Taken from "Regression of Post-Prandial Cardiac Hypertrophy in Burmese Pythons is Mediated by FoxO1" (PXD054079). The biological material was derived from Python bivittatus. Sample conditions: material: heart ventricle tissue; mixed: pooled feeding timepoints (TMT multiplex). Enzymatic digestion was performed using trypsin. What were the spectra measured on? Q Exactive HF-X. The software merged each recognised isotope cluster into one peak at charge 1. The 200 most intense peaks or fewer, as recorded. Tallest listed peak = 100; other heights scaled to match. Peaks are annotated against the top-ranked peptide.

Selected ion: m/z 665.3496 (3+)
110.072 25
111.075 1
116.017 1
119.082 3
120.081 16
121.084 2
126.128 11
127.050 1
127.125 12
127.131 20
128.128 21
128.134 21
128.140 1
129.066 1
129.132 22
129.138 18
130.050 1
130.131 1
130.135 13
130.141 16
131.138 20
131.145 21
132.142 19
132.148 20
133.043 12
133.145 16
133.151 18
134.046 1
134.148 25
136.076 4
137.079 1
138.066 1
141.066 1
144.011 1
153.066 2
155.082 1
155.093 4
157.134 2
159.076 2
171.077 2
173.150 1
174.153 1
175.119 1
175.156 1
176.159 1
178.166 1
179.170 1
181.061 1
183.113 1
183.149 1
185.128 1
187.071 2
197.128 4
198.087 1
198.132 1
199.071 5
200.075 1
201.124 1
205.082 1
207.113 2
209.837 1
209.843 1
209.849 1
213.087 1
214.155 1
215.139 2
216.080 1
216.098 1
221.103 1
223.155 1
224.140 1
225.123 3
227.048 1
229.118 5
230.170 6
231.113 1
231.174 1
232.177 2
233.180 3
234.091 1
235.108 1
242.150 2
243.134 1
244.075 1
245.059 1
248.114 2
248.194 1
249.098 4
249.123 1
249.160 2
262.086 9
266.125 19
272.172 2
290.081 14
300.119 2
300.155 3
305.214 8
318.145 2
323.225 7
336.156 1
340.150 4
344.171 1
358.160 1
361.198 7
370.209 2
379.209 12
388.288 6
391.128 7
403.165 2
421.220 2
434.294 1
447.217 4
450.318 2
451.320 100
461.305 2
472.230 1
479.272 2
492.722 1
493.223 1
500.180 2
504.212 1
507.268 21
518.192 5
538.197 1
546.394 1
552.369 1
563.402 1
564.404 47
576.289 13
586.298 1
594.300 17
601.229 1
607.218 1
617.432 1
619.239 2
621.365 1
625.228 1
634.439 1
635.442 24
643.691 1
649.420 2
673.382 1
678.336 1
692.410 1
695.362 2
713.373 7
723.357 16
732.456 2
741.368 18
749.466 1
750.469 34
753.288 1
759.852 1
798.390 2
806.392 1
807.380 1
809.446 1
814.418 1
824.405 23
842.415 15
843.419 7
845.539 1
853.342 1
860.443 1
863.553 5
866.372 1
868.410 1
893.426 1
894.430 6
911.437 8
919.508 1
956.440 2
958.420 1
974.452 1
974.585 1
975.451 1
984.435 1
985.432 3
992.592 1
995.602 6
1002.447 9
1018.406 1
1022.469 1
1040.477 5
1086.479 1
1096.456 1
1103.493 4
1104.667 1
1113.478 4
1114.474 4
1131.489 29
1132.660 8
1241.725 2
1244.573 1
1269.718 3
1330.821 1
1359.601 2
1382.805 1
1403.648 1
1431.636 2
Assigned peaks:
451.320 → y1
564.404 → y2
750.469 → y4
1131.489 → b9
134.148 → tag reporter
110.072 → Imm-H
635.442 → y3
824.405 → b7-H2O
129.132 → tag reporter
128.128 → tag reporter
131.145 → tag reporter
128.134 → tag reporter
507.268 → b4
132.148 → tag reporter
131.138 → tag reporter
127.131 → tag reporter
132.142 → tag reporter
266.125 → b2
129.138 → tag reporter
741.368 → b6
133.151 → tag reporter
594.300 → b5
120.081 → Imm-F
133.145 → tag reporter
130.141 → tag reporter
723.357 → b6-H2O
842.415 → b7
290.081 → internal C(cam)E
130.135 → tag reporter
576.289 → b5-H2O
127.125 → tag reporter
379.209 → b3
133.043 → Imm-C(cam)
126.128 → tag reporter
1002.447 → b8
262.086 → internal TC(cam)
305.214 → intact tag
843.419 → b7 isotope
361.198 → b3-H2O
391.128 → internal TC(cam)E
713.373 → a6
229.118 → internal ID
518.192 → internal C(cam)EID
863.553 → y5
1103.493 → a9
1114.474 → b9-H2O isotope
340.150 → internal EID-H2O
249.098 → b2-NH3
1113.478 → b9-H2O
300.155 → internal IDA
225.123 → internal EI-H2O
157.134 → internal AL-CO
187.071 → internal DA
1359.601 → b11
159.076 → internal DA-CO
403.165 → internal C(cam)EI
207.113 → internal SF-CO
318.145 → internal SFT-H2O
215.139 → internal EI-CO
732.456 → y4-H2O
248.114 → b2-H2O
121.084 → Imm-F isotope
242.150 → internal QI
370.209 → internal QIQ
479.272 → a4
984.435 → b8-H2O
336.156 → internal SFT
814.418 → a7
111.075 → Imm-H isotope
235.108 → internal SF
1244.573 → b10
358.160 → internal EID
546.394 → y2-H2O
492.722 → b8-H2O++
244.075 → internal TC(cam)-H2O
992.592 → y6
434.294 → y1-NH3
538.197 → internal FTC(cam)E
201.124 → internal ID-CO
231.113 → internal FT-H2O
234.091 → internal TC(cam)-CO
243.134 → internal EI
504.212 → internal TC(cam)EI
249.123 → internal FT
134.046 → Imm-C(cam) isotope
974.452 → a8
185.128 → internal AL
617.432 → y3-H2O
845.539 → y5-H2O
130.131 → tag reporter
974.585 → y6-H2O
214.155 → internal QI-CO
216.098 → internal QS
198.087 → internal QS-H2O
128.140 → tag reporter
Sequence: HQIQSFTC(cam)EIDALK(tmtpro)
Confidence: confident, 99%
Elemental formula: C81[13C]7H141N21[15N]2O27S
Calculated mass: 1993.0264 Da
Intensity explained: 84%
Protein: Desmin (DES, A0A9F2KTA2)
Position in protein: 315-328
Species: Python bivittatus
Measured neutral mass: 1993.027 Da
Order not shown by the fragments: H1-Q2